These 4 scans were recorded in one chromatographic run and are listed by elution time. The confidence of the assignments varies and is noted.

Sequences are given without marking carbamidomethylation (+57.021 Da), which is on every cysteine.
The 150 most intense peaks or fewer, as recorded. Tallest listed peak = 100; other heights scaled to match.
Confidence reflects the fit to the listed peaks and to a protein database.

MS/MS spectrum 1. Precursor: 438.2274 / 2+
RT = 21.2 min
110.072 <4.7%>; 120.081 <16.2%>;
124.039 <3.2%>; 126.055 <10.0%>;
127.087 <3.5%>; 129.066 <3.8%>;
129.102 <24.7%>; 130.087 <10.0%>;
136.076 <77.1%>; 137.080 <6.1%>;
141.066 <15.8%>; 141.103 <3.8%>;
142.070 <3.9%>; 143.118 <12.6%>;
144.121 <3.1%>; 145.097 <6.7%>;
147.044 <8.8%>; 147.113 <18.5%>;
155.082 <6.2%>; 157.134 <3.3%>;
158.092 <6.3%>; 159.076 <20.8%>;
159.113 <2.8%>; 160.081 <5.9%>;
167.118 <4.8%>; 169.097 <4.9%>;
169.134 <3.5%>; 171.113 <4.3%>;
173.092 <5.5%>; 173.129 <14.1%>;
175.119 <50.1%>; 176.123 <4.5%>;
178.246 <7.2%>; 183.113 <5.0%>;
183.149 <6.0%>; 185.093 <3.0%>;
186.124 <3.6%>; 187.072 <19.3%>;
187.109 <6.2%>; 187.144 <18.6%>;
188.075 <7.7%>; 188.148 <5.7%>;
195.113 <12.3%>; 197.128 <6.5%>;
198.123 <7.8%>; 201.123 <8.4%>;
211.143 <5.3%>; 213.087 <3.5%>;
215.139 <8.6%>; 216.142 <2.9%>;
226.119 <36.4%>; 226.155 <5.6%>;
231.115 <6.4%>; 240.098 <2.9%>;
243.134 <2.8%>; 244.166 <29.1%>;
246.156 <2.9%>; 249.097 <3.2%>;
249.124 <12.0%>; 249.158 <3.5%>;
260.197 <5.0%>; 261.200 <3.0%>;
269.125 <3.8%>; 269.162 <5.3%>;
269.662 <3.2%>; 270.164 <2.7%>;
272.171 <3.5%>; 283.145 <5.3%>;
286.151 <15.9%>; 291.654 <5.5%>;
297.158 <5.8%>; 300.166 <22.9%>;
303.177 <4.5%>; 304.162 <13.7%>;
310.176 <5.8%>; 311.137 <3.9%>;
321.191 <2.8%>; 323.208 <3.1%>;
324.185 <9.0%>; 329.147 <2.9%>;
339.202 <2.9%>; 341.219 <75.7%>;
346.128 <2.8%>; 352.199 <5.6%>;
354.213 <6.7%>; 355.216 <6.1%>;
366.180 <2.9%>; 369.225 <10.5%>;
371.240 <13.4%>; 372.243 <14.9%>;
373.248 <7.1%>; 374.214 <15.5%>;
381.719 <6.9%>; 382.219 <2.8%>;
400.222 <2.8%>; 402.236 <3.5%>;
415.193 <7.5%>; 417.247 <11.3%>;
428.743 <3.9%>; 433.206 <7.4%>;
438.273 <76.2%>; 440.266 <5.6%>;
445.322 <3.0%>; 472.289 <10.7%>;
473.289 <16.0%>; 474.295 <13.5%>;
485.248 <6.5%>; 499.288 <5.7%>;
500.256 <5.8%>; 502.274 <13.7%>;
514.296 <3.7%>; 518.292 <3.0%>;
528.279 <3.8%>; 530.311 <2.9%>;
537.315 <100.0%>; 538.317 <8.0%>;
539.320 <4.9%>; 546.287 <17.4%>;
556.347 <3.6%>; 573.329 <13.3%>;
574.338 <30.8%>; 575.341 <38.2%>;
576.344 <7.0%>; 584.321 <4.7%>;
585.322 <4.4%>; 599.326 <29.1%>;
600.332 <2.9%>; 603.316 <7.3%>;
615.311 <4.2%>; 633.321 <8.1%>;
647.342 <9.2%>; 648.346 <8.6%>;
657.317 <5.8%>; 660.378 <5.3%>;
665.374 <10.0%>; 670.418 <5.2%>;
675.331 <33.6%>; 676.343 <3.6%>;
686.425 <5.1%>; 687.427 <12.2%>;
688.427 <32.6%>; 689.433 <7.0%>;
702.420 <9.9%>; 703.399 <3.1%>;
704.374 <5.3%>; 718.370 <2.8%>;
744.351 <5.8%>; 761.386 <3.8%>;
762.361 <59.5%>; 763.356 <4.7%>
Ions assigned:
m/z 175.119: y1 +R
m/z 304.162: y2 +E
m/z 417.247: y3 +L
m/z 546.287: y4 +E
m/z 675.331: y5 +E
m/z 762.361: y6 +S
m/z 201.123: b2 +LS
m/z 158.092: y1-NH3
m/z 286.151: y2-H2O
m/z 400.222: y3-NH3
m/z 528.279: y4-H2O
m/z 657.317: y5-H2O
m/z 744.351: y6-H2O
m/z 183.113: b2-H2O
m/z 173.129: a2
m/z 176.123: y1 M+1
Putative peptide: LSEELER
Probability: 98%
Runners-up: none in contention
Theoretical neutral mass: 874.4396 Da | Matched intensity: 16% | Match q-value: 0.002 | Neutral mass: 874.440 Da | Residues whose order the peaks leave open: none
Probable co-eluting peptide: IPQPAPPR, 2+, precursor 438.26. Ions: b2 211.143, y2 272.171, b3 339.202, y3 369.225, y5 537.315, y6 665.374

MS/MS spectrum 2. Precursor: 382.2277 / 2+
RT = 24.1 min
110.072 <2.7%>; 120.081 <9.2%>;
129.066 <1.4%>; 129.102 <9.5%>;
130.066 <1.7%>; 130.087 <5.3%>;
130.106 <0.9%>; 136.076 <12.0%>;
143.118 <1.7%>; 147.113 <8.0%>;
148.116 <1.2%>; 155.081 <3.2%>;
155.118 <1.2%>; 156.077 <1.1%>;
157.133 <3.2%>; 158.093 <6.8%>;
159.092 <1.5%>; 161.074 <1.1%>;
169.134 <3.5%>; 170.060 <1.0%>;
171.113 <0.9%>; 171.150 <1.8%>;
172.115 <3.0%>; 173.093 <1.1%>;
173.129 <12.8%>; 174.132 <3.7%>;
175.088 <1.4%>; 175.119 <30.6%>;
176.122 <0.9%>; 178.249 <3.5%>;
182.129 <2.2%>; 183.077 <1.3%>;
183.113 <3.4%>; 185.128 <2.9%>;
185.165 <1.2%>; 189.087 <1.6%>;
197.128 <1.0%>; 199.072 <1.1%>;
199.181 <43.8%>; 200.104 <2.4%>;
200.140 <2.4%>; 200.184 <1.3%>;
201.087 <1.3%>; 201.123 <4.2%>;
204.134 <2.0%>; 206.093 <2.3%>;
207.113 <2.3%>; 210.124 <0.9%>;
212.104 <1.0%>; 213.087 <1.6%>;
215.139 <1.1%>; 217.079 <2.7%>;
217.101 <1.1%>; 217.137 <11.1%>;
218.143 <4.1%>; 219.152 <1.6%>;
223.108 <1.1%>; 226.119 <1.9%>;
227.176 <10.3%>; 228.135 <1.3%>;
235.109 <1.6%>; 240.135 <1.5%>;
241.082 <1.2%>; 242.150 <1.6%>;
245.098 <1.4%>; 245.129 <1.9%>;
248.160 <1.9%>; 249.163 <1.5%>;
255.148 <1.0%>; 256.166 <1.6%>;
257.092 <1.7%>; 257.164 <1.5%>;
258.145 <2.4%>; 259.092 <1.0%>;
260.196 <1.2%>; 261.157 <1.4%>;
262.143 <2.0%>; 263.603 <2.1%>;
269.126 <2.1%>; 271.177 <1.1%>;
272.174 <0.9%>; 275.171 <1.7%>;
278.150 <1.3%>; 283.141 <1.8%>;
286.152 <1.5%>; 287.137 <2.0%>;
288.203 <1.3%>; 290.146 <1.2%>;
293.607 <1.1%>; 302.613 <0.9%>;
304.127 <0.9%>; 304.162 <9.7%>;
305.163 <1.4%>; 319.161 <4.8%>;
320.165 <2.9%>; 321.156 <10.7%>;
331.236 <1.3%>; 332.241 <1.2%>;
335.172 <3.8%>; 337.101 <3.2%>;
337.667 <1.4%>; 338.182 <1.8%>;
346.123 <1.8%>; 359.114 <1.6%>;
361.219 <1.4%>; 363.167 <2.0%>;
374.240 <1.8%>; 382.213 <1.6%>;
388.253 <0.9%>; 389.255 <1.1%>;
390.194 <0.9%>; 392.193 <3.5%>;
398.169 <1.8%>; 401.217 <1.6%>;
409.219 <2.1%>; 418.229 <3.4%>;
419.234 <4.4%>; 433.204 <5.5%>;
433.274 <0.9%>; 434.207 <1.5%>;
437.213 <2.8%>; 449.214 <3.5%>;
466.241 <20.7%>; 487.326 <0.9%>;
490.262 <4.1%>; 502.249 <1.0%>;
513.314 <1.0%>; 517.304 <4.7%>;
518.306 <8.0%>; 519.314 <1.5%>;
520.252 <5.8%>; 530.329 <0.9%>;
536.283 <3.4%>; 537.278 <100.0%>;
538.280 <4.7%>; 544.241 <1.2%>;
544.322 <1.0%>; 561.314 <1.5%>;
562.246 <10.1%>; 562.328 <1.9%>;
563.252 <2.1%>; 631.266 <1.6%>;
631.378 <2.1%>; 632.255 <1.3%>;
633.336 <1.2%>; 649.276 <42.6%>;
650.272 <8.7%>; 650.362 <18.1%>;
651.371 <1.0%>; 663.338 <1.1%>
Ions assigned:
m/z 175.119: y1 +R
m/z 338.182: y2 +Y
m/z 409.219: y3 +A
m/z 466.241: y4 +G
m/z 537.278: y5 +A
m/z 650.362: y6 +L
m/z 227.176: b2 +LL
m/z 158.093: y1-NH3
m/z 321.156: y2-NH3
m/z 392.193: y3-NH3
m/z 449.214: y4-NH3
m/z 520.252: y5-NH3
m/z 633.336: y6-NH3
m/z 199.181: a2
m/z 129.066: int AG
m/z 157.133: int LA-CO
m/z 185.128: int LA
m/z 200.104: int AGA
m/z 207.113: int AY-CO
m/z 235.109: int AY
m/z 242.150: int LAG
m/z 363.167: int AGAY
m/z 136.076: imm Y
m/z 176.122: y1 M+1
m/z 200.184: a2 M+1
m/z 538.280: y5 M+1
m/z 651.371: y6 M+1
Putative peptide: LLAGAYR
Probability: 98%
Runners-up: none in contention
Theoretical neutral mass: 762.4388 Da | Matched intensity: 46% | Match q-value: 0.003 | Neutral mass: 762.441 Da | Residues whose order the peaks leave open: none

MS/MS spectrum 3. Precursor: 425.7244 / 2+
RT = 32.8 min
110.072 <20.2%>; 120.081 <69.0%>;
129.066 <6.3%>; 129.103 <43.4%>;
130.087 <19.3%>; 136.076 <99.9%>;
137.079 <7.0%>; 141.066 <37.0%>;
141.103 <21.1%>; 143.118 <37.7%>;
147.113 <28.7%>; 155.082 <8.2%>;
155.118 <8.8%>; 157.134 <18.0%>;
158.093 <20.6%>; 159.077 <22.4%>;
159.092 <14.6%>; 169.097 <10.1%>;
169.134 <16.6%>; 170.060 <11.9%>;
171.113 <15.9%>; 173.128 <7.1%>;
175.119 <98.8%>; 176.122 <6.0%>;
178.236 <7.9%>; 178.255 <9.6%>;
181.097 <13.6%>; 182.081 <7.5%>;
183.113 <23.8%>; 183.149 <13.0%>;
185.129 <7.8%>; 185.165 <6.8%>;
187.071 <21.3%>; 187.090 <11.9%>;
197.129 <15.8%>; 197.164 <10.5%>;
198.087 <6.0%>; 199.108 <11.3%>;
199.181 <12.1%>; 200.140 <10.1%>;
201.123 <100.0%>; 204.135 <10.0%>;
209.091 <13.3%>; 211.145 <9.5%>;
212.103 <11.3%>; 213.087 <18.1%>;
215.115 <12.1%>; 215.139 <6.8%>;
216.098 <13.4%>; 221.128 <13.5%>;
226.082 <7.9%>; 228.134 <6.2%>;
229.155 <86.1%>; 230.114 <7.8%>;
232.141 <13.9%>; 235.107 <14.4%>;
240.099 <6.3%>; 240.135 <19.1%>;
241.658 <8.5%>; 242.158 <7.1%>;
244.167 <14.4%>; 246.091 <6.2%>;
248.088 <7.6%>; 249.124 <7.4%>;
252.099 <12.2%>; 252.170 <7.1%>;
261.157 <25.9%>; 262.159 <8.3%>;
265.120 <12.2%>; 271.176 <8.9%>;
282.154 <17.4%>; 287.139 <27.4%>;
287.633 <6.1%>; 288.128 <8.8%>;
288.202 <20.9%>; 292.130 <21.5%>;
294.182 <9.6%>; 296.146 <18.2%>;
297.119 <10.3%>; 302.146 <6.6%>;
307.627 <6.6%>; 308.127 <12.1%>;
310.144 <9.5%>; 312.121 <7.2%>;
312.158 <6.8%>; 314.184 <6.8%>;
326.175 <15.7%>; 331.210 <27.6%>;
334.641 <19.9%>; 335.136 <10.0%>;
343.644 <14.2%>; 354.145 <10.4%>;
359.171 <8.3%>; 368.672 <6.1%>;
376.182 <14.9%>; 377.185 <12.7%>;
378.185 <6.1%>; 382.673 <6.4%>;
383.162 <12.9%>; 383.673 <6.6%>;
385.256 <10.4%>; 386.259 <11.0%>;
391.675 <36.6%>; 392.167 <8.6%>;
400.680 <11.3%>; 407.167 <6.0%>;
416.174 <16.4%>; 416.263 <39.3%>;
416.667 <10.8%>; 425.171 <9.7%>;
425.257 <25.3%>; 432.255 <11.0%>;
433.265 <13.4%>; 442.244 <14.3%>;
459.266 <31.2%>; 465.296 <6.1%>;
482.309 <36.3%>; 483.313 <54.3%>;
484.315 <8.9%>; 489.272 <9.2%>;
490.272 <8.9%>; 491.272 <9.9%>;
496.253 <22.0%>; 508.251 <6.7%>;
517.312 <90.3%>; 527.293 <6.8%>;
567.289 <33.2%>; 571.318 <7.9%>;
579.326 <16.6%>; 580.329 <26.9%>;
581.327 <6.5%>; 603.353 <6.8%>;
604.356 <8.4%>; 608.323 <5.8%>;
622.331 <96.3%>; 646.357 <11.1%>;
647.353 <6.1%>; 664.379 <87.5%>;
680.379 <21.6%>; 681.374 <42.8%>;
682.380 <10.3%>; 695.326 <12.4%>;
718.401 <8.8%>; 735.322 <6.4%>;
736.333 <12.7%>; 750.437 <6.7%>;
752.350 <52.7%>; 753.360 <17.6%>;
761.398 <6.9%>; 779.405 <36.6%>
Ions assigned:
m/z 175.119: y1 +R
m/z 232.141: y2 +G
m/z 331.210: y3 +V
m/z 459.266: y4 +Q
m/z 622.331: y5 +Y
m/z 158.093: y1-NH3
m/z 215.115: y2-NH3
m/z 314.184: y3-NH3
m/z 442.244: y4-NH3
m/z 201.123: a2
m/z 136.076: imm Y
m/z 137.079: imm Y M+1
m/z 176.122: y1 M+1
Putative peptide: DIYQVGR
Probability: 90%
Runners-up: none in contention
Theoretical neutral mass: 849.4345 Da | Matched intensity: 19% | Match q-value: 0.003 | Neutral mass: 849.434 Da | Residues whose order the peaks leave open: D1-I2

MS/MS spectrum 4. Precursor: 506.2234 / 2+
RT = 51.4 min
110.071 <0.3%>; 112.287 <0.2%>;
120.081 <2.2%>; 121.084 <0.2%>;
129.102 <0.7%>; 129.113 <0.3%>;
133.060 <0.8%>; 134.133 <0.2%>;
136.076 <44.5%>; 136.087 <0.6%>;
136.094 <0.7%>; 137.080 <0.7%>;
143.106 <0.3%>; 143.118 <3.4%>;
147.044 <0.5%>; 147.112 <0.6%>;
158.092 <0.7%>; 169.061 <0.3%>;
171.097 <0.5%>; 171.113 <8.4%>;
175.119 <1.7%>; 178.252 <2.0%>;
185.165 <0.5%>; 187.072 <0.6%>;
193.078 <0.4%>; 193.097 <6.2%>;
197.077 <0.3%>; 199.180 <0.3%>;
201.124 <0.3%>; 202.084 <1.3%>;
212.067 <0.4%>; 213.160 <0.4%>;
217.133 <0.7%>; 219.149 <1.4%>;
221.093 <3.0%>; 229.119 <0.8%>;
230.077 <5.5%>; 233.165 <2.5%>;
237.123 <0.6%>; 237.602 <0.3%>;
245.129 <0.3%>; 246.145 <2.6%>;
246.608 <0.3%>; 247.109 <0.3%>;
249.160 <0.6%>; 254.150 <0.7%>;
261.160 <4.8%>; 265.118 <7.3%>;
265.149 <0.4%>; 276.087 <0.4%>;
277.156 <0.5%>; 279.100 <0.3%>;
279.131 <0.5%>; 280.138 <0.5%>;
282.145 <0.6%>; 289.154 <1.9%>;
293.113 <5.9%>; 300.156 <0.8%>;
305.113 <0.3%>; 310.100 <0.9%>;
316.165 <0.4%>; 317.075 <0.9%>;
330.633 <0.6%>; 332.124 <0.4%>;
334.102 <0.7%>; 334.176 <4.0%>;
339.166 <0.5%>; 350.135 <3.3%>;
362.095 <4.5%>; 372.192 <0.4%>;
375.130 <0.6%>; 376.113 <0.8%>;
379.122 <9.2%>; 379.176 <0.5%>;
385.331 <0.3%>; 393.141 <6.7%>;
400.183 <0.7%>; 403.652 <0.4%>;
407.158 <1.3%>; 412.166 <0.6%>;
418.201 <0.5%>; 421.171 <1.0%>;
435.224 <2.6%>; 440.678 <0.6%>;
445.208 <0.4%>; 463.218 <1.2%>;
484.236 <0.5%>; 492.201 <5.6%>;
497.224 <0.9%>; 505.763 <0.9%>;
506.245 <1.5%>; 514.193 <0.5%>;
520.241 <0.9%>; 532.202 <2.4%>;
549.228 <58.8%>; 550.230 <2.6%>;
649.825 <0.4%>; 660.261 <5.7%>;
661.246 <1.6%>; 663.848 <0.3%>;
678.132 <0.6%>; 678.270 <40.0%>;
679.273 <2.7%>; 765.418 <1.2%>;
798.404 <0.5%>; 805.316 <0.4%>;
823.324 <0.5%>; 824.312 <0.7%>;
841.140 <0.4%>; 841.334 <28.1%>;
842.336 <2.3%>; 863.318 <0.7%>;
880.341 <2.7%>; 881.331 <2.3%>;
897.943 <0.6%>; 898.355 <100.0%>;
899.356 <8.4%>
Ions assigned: none made
Putative peptide: none found
Neutral mass: 1010.432 Da

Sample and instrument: The sample was taken from Moorella thermoacetica ATCC 39073. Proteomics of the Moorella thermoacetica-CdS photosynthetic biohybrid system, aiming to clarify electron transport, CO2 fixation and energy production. Conditions of this sample: strain: ATCC 39073. The peptides result from digestion with trypsin. Instrument and fragmentation method: Orbitrap Fusion Lumos, HCD.